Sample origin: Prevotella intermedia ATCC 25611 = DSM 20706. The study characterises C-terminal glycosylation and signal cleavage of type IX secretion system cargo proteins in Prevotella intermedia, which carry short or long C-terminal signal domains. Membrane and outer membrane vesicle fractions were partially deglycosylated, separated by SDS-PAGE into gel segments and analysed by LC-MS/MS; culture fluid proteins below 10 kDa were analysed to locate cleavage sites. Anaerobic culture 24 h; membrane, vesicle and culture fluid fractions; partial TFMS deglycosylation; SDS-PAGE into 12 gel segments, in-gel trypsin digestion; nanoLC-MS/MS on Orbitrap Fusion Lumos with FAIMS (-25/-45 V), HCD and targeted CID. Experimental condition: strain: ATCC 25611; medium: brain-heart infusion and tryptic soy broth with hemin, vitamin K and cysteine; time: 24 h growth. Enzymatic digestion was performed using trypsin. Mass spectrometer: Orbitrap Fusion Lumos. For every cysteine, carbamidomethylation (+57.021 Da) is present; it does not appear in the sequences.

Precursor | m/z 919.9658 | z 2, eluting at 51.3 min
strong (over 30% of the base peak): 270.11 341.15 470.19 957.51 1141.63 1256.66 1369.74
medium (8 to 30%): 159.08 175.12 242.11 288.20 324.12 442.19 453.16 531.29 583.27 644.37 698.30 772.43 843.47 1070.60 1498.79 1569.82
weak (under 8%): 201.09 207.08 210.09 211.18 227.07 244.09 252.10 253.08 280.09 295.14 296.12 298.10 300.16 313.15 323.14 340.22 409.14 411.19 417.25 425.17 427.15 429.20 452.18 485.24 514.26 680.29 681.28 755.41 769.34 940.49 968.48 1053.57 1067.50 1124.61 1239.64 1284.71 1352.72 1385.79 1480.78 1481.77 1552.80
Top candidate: [Delta:H(2)C(2)]-DQAEIDALNAQINELR
P(correct): 0.70
Precursor neutral mass: 1837.917 Da
Annotation: y1 at 175.12, internal AE at 201.09, a2 at 242.11, internal NE at 244.09, b2-H2O at 252.10, b2-NH3 at 253.08, b2 at 270.11, y2 at 288.20, internal IDA at 300.16, a3 at 313.15, b3-H2O at 323.14, b3-NH3 at 324.12, b3 at 341.15, y3 at 417.25, internal AEID at 429.20, a4 at 442.19, b4-H2O at 452.18, b4-NH3 at 453.16, b4 at 470.19, internal QINE at 485.24, y4-NH3 at 514.26, y4 at 531.29, b5 at 583.27, y5 at 644.37, b6-H2O at 680.29, b6-NH3 at 681.28, b6 at 698.30, y6-NH3 at 755.41, b7 at 769.34, y6 at 772.43, y7 at 843.47, y8-NH3 at 940.49, y8 at 957.51, y9-NH3 at 1053.57, b10 at 1067.50, y9 at 1070.60, y10-NH3 at 1124.61, y10 at 1141.63, y11-NH3 at 1239.64, y11 at 1256.66, y12-NH3 at 1352.72, y12 at 1369.74, y13-H2O at 1480.78, y13-NH3 at 1481.77, y13 at 1498.79, y14-NH3 at 1552.80, y14 at 1569.82